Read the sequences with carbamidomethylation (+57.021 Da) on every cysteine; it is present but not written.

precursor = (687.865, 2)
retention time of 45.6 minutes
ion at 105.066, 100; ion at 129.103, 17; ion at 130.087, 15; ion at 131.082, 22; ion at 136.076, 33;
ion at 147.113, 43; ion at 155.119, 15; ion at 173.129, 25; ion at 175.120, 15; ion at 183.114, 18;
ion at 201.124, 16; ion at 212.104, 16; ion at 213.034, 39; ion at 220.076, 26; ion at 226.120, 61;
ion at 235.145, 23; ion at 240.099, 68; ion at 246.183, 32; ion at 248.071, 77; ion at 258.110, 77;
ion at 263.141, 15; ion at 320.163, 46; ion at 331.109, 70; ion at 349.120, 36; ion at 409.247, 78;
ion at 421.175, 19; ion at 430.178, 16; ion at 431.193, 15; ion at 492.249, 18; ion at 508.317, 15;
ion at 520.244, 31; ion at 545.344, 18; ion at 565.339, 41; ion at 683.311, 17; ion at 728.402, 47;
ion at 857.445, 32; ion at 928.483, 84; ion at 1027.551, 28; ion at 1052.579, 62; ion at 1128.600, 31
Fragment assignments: 175.12 y1; 212.10 b2-H2O; 545.34 y5; 1128.60 y11-NH3
Peptide: QTVDTAVDGVTIR (possible, 60%)
Neutral mass: 1373.715 Da
Looks chimeric with: SCTVAEYGVYVK, charge 2, m/z 688.33; its peaks: 147.11 y1; 246.18 y2; 248.07 b2; 349.12 b3; 409.25 y3; 508.32 y4; 565.34 y5; 728.40 y6; 857.45 y7; 928.48 y8; 1027.55 y9

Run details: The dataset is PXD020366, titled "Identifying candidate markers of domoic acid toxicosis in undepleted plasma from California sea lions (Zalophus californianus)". Source species: Zalophus californianus. Re-analysis of undepleted plasma from California sea lions with or without chronic domoic acid toxicosis, to find candidate protein markers of the disease. 31 plasma samples (14 with toxicosis, 17 without) were analysed in randomized order by label-free shotgun proteomics, with a pooled sample as technical replicate. Plasma diluted, reduced (DTT), alkylated (chloroacetamide), LysC/trypsin digested, C18 spin-column cleanup; nanoLC C18 65 min gradient on Orbitrap Fusion Lumos, positive mode, data-dependent HCD, high-resolution MS1 and MS2, label-free MS1 quantification. For digestion, trypsin was used. The experiment used Orbitrap Fusion Lumos as its mass spectrometer.